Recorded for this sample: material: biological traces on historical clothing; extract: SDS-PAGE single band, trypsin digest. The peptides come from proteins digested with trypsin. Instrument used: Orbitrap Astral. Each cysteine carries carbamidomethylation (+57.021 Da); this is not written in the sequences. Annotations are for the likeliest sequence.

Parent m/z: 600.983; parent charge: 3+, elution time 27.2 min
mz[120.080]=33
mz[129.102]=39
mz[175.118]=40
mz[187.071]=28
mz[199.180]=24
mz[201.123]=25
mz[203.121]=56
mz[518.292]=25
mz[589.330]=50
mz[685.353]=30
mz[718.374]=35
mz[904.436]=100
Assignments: y1 +R = 175.12 | y4 +ETL = 518.29 | y5 +A = 589.33 | y6 +E = 718.37 | y8 +GE = 904.44 | b7 = 685.35 | a2 = 199.18 | internal GE = 187.07
Interpretation: LLNDSAALVGEEAETLR, 90%
Matched intensity: 68%
Cleavages seen: 6 of 16
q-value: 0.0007
Neutral mass: 1799.927 Da